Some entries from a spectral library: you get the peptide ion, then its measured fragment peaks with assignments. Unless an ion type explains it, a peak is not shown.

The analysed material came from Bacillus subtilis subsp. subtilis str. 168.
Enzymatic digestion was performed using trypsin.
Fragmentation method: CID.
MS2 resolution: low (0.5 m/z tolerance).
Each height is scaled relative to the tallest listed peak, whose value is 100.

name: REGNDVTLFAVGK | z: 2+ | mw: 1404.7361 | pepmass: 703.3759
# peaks
1202.6=100.00 <b11>
1103.6=97.02 <b10>
572.3=72.61 <b5>
1032.5=59.18 <b9>
885.5=57.47 <b8>
1203.7=55.08 <b11+i>
694.5=53.96 <precursor-H2O^2>
834.5=47.85 <y8>
1104.6=42.77 <b10+i>
1259.6=29.39 <b12>
886.4=25.93 <b8+i>
521.4=25.63 <y5>
772.3=24.77 <b7>
303.1=24.05 <y3>
1033.6=23.74 <b9+i>
516.9=22.75 <b9^2>
1260.7=21.68 <b12+i>
835.5=18.91 <y8+i>
374.3=16.61 <y4>
671.4=16.14 <b6>
754.4=15.58 <b7-H2O>
1075.6=13.71 <a10>
634.4=10.61 <y6>
1086.6=7.59 <b10-NH3>
868.6=7.39 <b8-NH3>
573.4=7.12 <b5+i>
END
Est. probability: 99%

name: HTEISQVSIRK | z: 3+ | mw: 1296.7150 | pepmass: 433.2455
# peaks
427.3=100.00 <precursor-H2O^3>
503.4=91.25 <y4>
581.0=44.44 <y10^2>
602.4=42.95 <y5>
416.3=36.88 <y3>
696.4=32.27 <b6>
678.3=26.75 <b6-H2O>
576.6=22.53 <b10^2>
481.2=21.71 <b4>
504.4=19.05 <y4+i>
409.3=16.52 <y7^2>
530.4=16.26 <y9^2>
603.5=13.28 <y5+i>
466.0=11.20 <y8^2>
697.3=10.27 <b6+i>
339.7=9.85 <b6-H2O^2>
252.2=9.72 <y4^2>
END
Est. probability: 99%

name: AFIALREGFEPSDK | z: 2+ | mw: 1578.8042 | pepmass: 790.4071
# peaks
1134.6=100.00 <b10>
1135.6=45.65 <b10+i>
446.3=42.65 <y4>
1433.7=22.74 <b13>
781.6=21.85 <precursor-H2O^2>
773.4=19.48 <a7>
1005.5=19.32 <b9>
1434.8=15.71 <b13+i>
558.3=11.18 <y5-NH3>
681.2=10.15 <y12^2>
672.4=9.93 <b6>
779.2=8.48 <y7>
1248.7=8.47 <y11>
858.4=8.26 <b8>
908.4=7.69 <y8>
428.2=7.54 <y4-H2O>
557.4=7.29 <y5-H2O>
1106.7=7.28 <a10>
1064.5=7.01 <y9>
1318.8=5.54 <b12>
447.3=5.17 <y4+i>
673.5=5.04 <b6+i>
1006.6=5.03 <b9+i>
575.3=4.81 <y5>
331.3=4.60 <y3-H2O>
1319.7=4.50 <b12+i>
END
Est. probability: 99%

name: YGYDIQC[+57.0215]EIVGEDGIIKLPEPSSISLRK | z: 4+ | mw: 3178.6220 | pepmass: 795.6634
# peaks
970.4=100.00 <y18^2>
933.2=93.26 <y25^3>
857.1=80.02 <b15^2 or y23^3>
894.9=60.86 <y24^3>
1019.6=40.27 <y19^2>
734.7=39.10 <y13^2>
1113.8=36.78 <y10>
877.3=35.37 <y16^2>
444.5=34.95 <y8^2>
647.4=27.87 <y18^3>
740.5=25.73 <b6>
680.3=23.71 <y19^3>
814.5=20.52 <y22^3>
887.6=20.50 <y8>
499.2=18.97 <b4>
557.5=18.12 <y10^2>
1114.8=17.44 <y10+i>
612.4=17.28 <b5>
1076.4=16.41 <y20^2>
1147.3=15.54 <b20^2>
819.5=15.37 <y15^2>
585.4=14.82 <y16^3>
1141.0=14.58 <y21^2>
1221.1=14.58 <y22^2>
1029.5=13.69 <b8>
1034.1=12.77 <b18^2>
761.0=12.41 <y21^3>
888.6=12.32 <y8+i>
703.7=9.57 <y6>
END
Est. probability: 99%

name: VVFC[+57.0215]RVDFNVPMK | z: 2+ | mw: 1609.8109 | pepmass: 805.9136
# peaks
1236.7=100.00 <b10>
1237.7=53.42 <b10+i>
375.2=47.71 <y3>
876.5=36.96 <b7>
1208.8=29.44 <a10>
735.4=20.64 <y6>
1137.6=17.03 <b9>
877.5=12.21 <b7+i>
376.3=9.51 <y3+i>
1464.7=8.07 <b12>
736.5=8.03 <y6+i>
1023.7=6.18 <b8>
662.5=5.76 <b5>
1465.8=5.49 <b12+i>
1138.6=5.46 <b9+i>
474.3=5.19 <y4>
1024.6=4.42 <b8+i>
588.5=3.74 <y5>
1120.7=3.20 <b9-NH3>
850.5=2.93 <y7>
END
Est. probability: 99%